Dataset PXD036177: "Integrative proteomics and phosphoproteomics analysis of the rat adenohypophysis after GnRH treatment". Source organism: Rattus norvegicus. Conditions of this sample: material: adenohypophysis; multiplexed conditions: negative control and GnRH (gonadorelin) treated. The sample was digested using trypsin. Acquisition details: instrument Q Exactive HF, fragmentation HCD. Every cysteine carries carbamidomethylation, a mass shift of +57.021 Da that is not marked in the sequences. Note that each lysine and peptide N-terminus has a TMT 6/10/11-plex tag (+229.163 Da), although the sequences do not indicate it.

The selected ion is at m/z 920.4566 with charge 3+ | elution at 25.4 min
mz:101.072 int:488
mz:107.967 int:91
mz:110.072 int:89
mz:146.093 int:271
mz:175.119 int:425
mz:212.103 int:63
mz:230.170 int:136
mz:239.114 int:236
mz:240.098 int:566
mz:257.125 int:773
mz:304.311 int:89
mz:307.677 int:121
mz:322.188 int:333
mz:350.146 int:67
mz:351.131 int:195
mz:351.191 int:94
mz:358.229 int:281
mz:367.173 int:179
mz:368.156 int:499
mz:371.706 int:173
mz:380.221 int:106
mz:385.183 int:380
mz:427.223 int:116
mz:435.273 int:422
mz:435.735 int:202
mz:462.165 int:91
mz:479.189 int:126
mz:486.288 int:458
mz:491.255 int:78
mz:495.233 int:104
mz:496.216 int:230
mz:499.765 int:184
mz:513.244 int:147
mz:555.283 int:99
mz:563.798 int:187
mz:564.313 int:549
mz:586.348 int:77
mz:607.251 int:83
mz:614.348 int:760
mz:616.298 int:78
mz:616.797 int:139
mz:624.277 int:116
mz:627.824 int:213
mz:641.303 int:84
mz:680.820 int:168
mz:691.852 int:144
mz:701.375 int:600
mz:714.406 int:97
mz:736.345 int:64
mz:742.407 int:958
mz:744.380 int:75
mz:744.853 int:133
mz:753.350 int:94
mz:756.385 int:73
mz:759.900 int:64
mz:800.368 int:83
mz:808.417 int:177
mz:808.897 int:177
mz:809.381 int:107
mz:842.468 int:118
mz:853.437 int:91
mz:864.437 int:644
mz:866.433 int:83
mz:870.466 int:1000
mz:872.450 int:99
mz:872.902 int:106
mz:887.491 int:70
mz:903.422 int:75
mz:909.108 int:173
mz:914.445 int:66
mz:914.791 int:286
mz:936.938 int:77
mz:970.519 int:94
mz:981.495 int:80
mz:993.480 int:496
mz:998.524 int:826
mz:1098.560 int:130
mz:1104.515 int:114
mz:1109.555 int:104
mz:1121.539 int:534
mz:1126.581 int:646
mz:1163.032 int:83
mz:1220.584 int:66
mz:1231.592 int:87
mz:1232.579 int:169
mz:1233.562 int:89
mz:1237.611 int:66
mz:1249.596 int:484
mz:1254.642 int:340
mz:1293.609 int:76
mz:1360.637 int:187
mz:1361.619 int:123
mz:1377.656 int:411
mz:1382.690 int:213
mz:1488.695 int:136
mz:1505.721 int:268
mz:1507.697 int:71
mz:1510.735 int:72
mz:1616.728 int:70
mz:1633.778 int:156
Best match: QQQQQQQQQQQQEYHELFR [0.99]
Molecular formula: C114[13C]4H180N37[15N]O39 | Theoretical neutral mass: 2758.3374 Da | Intensity explained: 67% | Observed mass: 2758.348 Da | Order not shown by the fragments: none
What each peak is: imm Q at 101.072 | imm H at 110.072 | y1 at 175.119 | cleaved tag at 230.170 | int QQ at 257.125 | y2 at 322.188 | y5++ at 351.191 | b1 at 358.229 | int QQQ at 385.183 | y3 at 435.273 | b2 at 486.288 | int QQQQ at 513.244 | y4 at 564.313 | a3 at 586.348 | b3 at 614.348 | y9-H2O++ at 616.298 | y10-NH3++ at 680.820 | y5 at 701.375 | a4 at 714.406 | b4 at 742.407 | y11-NH3++ at 744.853 | a5 at 842.468 | b5-NH3 at 853.437 | y6 at 864.437 | b5 at 870.466 | y13-NH3++ at 872.902 | p-H2O+++ at 914.445 | y14-NH3++ at 936.938 | b6-NH3 at 981.495 | y7 at 993.480 | b6 at 998.524 | y8-NH3 at 1104.515 | b7-NH3 at 1109.555 | y8 at 1121.539 | b7 at 1126.581 | y9-H2O at 1231.592 | y9-NH3 at 1232.579 | b8-NH3 at 1237.611 | y9 at 1249.596 | b8 at 1254.642 | y10-NH3 at 1360.637 | y10 at 1377.656 | b9 at 1382.690 | y11-NH3 at 1488.695 | y11 at 1505.721 | y12 at 1633.778